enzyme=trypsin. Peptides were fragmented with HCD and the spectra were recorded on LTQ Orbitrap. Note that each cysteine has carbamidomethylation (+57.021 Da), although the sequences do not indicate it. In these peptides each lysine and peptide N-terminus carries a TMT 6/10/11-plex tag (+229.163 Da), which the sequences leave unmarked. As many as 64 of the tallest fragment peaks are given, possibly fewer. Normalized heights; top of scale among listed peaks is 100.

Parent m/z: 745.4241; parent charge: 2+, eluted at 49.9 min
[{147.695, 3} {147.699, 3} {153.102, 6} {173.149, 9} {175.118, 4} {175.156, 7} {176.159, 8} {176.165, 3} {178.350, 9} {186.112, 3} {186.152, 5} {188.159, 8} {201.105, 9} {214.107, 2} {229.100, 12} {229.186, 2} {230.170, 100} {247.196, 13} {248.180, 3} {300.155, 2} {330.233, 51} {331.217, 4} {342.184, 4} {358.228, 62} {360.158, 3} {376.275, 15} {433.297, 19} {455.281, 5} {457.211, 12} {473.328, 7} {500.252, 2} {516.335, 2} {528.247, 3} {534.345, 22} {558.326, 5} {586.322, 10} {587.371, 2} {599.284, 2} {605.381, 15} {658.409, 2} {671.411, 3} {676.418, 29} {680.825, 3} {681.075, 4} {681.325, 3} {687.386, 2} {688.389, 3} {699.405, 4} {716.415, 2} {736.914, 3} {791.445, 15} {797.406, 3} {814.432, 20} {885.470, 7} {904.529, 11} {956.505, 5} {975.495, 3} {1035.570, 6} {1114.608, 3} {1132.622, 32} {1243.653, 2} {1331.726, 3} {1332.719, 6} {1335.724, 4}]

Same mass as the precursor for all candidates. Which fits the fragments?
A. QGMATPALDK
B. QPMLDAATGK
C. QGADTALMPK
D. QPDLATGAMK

B - QPMLDAATGK. How many b and y ions match? 3 for A, 16 for B, 4 for C and 5 for D.

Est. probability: 0.99
Interpreted peaks: 201.105: internal PM-28, 229.100: internal PM, 230.170: tag ion, 300.155: internal LDA, 330.233: a1, 342.184: internal PML, 358.228: b1, 360.158: internal MLD, 376.275: y1, 433.297: y2, 455.281: b2, 457.211: internal PMLD, 516.335: y3-18, 528.247: internal PMLDA, 534.345: y3, 558.326: a3, 586.322: b3, 587.371: y4-18, 599.284: internal PMLDAA, 605.381: y4, 658.409: y5-18, 671.411: a4, 676.418: y5, 699.405: b4, 736.914: prec-17^2, 791.445: y6, 797.406: b5-17, 814.432: b5, 885.470: b6, 904.529: y7, 956.505: b7, 1035.570: y8, 1114.608: y9-18, 1132.622: y9